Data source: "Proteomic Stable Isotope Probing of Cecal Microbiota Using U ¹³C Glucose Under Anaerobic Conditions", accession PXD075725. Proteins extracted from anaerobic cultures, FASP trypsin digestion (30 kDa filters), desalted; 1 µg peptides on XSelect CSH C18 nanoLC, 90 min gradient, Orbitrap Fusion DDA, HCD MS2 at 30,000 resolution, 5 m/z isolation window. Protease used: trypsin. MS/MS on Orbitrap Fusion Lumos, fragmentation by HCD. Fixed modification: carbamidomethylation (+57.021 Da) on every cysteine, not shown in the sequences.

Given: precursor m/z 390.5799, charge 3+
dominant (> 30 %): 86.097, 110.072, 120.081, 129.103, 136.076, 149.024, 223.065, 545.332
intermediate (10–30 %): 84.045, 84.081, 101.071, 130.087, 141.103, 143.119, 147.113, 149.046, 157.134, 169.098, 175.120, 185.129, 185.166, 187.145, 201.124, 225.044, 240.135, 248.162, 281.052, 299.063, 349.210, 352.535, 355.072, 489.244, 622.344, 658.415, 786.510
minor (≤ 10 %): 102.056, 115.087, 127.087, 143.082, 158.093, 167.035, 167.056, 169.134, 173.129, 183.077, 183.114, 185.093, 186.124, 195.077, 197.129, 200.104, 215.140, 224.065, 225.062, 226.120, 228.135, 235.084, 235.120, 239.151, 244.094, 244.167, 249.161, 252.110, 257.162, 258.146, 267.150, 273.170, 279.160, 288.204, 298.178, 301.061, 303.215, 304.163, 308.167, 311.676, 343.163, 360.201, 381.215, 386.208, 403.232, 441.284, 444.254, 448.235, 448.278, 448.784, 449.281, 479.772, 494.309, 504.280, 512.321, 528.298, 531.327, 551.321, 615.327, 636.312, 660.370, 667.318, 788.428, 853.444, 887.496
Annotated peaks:
- y1 +K, 147.11
- y2 +T, 248.16
- y3 +T, 349.21
- y4 +V, 448.28
- y5 +P, 545.33
- y5^2, 273.17
- y6 +L, 658.42
- y7 +K, 786.51
- b2 +LA, 185.13
- b5 +AQK, 512.32
- y1-18, 129.10
- y1-17, 130.09
- y8-18^2, 448.78
- b5-18, 494.31
- a2, 157.13
- internal-PVT, 298.18
- internal-AQKL, 441.28
- Q-17 immonium, 84.05
- K-17 immonium, 84.08
- L/I immonium, 86.10
- Q immonium, 101.07
- y8-18^2 iso1, 449.28
What it could be:
#1 LAAQKLPVTTK: near certain, 99%
PTMs: none
Monoisotopic mass: 1168.7180 Da
Explained intensity: 32%
Bonds covered: 8 of 10
Precursor neutral mass: 1168.718 Da
Order not fixed by the main ion series: L1-A2, A3-Q4